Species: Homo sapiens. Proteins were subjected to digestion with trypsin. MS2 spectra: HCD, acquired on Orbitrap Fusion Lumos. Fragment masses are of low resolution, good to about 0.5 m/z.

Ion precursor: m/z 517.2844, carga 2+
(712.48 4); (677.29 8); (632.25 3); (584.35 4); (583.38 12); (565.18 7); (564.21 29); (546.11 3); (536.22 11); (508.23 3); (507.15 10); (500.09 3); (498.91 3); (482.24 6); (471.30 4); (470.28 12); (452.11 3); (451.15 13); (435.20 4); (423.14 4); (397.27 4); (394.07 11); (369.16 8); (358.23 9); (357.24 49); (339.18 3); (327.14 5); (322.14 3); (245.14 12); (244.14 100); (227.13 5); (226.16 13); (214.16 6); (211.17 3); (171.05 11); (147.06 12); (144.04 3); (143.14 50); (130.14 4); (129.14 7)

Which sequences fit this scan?
GIC(triox)ELLIPK - 0.90

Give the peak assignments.
129.14: y1-H2O | 143.14: a2 | 147.06: y1 | 171.05: b2 | 226.16: y2-H2O | 244.14: y2 | 322.14: b3 | 339.18: y3-H2O | 357.24: y3 | 358.23: y3 M+1 | 451.15: b4 | 452.11: b4 M+1 | 470.28: y4 | 471.30: y4 M+1 | 536.22: a5 | 546.11: b5-H2O | 564.21: b5 | 565.18: b5 M+1 | 583.38: y5 | 584.35: y5 M+1 | 677.29: b6 | 712.48: y6

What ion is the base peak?
Ion y2 is the peak at m/z 244.14: the last 2 residues (PK), charge 1+.

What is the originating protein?
Myomesin-2 (MYOM2, P54296), residues 1181 to 1189.

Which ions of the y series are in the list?
y1, y2, y3, y4, y5 and y6.